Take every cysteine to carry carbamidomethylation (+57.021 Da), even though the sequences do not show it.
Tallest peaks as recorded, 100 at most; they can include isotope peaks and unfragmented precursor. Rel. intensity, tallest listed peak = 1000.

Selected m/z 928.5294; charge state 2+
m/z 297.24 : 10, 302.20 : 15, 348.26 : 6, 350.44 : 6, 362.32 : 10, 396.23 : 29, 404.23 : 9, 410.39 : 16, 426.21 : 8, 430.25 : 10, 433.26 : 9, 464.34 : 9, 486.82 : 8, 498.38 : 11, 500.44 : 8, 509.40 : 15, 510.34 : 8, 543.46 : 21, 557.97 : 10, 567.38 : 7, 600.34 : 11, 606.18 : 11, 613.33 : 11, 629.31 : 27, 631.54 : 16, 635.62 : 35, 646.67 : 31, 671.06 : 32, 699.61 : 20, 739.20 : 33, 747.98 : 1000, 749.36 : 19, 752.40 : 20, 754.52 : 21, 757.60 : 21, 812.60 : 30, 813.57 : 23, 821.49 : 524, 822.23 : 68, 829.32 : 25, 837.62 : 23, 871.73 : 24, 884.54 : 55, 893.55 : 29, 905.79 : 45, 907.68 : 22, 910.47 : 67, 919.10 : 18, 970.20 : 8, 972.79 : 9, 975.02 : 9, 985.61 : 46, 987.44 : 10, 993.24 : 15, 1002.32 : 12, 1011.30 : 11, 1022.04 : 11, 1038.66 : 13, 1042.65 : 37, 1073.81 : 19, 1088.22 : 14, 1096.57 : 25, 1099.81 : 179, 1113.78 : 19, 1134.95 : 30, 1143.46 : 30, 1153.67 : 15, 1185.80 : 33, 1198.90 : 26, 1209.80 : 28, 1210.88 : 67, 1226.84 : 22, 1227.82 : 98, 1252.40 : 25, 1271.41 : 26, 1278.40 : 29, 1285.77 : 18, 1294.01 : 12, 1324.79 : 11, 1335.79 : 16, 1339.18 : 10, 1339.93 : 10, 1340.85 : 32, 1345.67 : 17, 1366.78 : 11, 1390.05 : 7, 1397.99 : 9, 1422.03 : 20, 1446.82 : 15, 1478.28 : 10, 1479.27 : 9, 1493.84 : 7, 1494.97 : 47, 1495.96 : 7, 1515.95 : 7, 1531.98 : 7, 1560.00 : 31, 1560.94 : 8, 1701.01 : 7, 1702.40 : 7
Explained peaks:
646.67 y6
671.06 y13++
699.61 y14++
747.98 y15++
821.49 y16++
985.61 y9
1042.65 y10
1099.81 y11
1209.80 y12-H2O
1227.82 y12
1340.85 y13
1494.97 y15
1495.96 y15 isotope
1560.00 b15
1560.94 b15 isotope
Best candidate: TIFPGIQGGPLEHVIAAK(+8)
Posterior probability: 99%
Could also be: -
PTMs: a heavy SILAC label on K18
Formula: C80[13C]6H138N20[15N]2O23
Calculated monoisotopic mass: 1855.0447 Da
Intensity explained: 57%
Bond coverage: 10 of 17
Protein: Serine hydroxymethyltransferase (glyA, A6QIV7)
Residues: 249-266
Observed mass: 1855.044 Da
Stretches of unproven order: T1-I2, P10-E12, H13-I15, A16-K18

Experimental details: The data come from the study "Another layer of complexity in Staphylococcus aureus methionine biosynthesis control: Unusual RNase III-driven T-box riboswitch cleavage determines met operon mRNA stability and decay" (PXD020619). Organism of origin: Staphylococcus aureus subsp. aureus str. Newman. The sample: strain: Newman; material: cells; medium: chemically defined medium without methionine; treatment: methionine addition after methionine deprivation; dose: 10 mM methionine. The protein sample was treated with trypsin for digestion. Fragments were measured at unit resolution, so match them within 0.5 m/z.